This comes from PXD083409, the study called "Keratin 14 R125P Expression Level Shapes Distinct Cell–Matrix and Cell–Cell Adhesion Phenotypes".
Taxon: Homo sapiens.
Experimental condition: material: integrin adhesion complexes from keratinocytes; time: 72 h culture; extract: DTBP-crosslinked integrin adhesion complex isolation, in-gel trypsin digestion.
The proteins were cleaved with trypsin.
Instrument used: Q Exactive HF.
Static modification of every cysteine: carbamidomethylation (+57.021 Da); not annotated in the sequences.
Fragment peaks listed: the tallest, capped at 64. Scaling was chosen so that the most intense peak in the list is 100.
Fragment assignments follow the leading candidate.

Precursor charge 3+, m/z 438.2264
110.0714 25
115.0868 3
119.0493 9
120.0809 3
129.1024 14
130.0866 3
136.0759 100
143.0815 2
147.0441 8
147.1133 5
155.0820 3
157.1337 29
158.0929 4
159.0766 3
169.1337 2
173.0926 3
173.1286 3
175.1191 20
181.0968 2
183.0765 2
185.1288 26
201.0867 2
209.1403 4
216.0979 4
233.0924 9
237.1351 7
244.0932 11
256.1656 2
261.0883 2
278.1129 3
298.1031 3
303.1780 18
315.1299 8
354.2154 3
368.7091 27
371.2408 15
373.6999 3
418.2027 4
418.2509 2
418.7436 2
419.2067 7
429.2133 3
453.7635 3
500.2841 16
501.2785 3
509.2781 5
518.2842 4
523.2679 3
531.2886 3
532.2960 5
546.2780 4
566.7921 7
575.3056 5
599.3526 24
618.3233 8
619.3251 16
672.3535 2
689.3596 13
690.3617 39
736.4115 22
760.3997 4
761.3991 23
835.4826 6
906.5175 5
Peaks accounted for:
* 175.1191 = y1 +R
* 371.2408 = y3 +PV
* 500.2841 = y4 +E
* 599.3526 = y5 +V
* 736.4115 = y6 +H
* 368.7091 = y6^2
* 835.4826 = y7 +V
* 906.5175 = y8 +A
* 453.7635 = y8^2
* 518.2842 = y9^2 +E
* 575.3056 = y10^2 +N
* 278.1129 = b2 +YN
* 158.0929 = y1-NH3
* 354.2154 = y3-NH3
* 509.2781 = y9-H2O^2
* 566.7921 = y10-NH3^2
* 261.0883 = b2-NH3
* 173.0926 = EA-CO internal
* 183.0765 = EA-H2O internal
* 201.0867 = EA internal
* 209.1403 = VH-CO internal
* 216.0979 = NE-CO internal
* 237.1351 = VH internal
* 244.0932 = NE internal
* 315.1299 = NEA internal
* 110.0714 = immonium H
* 136.0759 = immonium Y
Proposed peptide: YNEAVHVEPVR, 99%
Elemental formula: C58H89N17O18
Monoisotopic mass: 1311.6571 Da
Precursor error: +0.2 ppm
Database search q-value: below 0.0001
Protein: Protein Wnt-7a (WNT7A, O00755)
Residues: 232-242
Organism: Homo sapiens